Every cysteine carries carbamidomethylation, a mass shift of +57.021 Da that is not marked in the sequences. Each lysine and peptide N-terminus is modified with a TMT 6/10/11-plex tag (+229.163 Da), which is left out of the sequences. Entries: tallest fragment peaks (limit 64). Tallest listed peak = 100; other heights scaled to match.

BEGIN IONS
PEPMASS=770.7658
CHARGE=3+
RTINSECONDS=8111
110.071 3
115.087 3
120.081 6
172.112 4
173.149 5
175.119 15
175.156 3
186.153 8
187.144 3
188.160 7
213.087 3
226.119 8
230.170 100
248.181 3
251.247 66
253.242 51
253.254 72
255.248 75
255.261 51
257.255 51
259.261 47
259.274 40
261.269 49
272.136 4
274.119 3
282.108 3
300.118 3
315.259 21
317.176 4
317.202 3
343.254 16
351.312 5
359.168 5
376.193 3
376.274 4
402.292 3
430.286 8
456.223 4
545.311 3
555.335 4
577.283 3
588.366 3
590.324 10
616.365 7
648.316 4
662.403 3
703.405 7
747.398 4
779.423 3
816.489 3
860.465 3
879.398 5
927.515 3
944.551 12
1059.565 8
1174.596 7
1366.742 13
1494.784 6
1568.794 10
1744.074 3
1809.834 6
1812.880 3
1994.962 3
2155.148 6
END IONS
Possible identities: {"ISWYKDDQLITISNR": "99%"}
Theoretical neutral mass: 2309.2785 Da; Mass error: -1.3 ppm; Intensity explained: 29%; Backbone bonds with an ion: 12 of 14; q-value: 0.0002; Protein: Obscurin-RhoGEF (MGAL_10B050380, A0A8B6D3Z8); Position in protein: 2265-2279; Species: Mytilus galloprovincialis; Neutral mass: 2309.276 Da
Fragment annotation:
230.170: cleaved tag
315.259: a1
343.254: b1
175.119: y1
1366.742: b7
944.551: y8
590.324: y5
430.286: b2
1059.565: y9
616.365: b3
703.405: y6
1174.596: y10
1494.784: b8
359.168: y3-NH3
272.136: y2-NH3
816.489: y7
402.292: a2
927.515: y8-NH3
779.423: b4
376.193: y3
588.366: a3

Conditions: Species of origin: Mytilus galloprovincialis. Conditions of this sample: material: oocytes; multiplexed conditions: seawater control, DMSO 1.5 M, ethylene glycol 1.5 M, each cryoprotectant with flash freezing or monitored slow freezing; fraction: 6. enzyme=trypsin. Which instrument? LTQ Orbitrap Elite.